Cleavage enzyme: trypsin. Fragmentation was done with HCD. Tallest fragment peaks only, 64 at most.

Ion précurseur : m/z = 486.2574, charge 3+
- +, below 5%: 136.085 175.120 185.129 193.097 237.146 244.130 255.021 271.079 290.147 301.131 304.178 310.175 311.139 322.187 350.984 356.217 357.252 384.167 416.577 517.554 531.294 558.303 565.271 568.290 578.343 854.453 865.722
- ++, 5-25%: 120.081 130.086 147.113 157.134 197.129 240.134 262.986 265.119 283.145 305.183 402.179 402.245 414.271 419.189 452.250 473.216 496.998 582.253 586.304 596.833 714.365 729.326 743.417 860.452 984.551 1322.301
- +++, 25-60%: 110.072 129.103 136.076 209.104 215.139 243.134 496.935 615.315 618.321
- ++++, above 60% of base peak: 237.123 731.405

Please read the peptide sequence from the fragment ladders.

The precursor is at m/z 486.2574, its charge is 3+, and its neutral mass is 1455.750 Da.

y series (read from the C-terminus; start 19.018, water plus a proton):
y1 147.113: +128.095 = K
y3 305.183: +158.070 = maybe A + S, or G + T; order not shown
y4 452.250: +147.067 = F
y5 615.315: +163.065 = Y
y6 743.417: +128.102 = K
y8 984.551: +241.134 = maybe L/I + Q; order not shown
Difference between MH+ and the last y ion: 472.21 = a gap, left open

From the N-terminus, the b series, with one proton (1.007) as its origin:
b2 265.119: +264.112 = maybe T + Y; order not shown
b3 402.179: +137.060 = H
b4 473.216: +71.037 = A
b5 586.304: +113.088 = L/I
b6 714.365: +128.061 = Q

Putting the steps together: {264.112}HALQKYF{158.070}K. This is not a full sequence. L = Leu or Ile.

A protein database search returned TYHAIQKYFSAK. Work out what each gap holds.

264.112 = TY (calculated 264.111)
158.070 = SA (calculated 158.069)
Total: 1455.751 Da calculated, 1455.750 Da from the precursor.

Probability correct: 99%
Ions assigned: H immonium = 110.072, F immonium = 120.081, y1-H2O = 129.103, y1-NH3 = 130.086, Y immonium = 136.076, y1 = 147.113, int(AI-CO) = 157.134, int(AI) = 185.129, int(HA) = 209.104, a2 = 237.123, b2 = 265.119, int(YF-CO) = 283.145, int(YH) = 301.131, y3 = 305.183, int(YF) = 311.139, int(HAI) = 322.187, b3-H2O = 384.167, b3 = 402.179, y4 = 452.250, b4 = 473.216, a5 = 558.303, b5-H2O = 568.290, b5 = 586.304, y10++ = 596.833, y5 = 615.315, b6 = 714.365, y6 = 743.417, y7-NH3 = 854.453, y8 = 984.551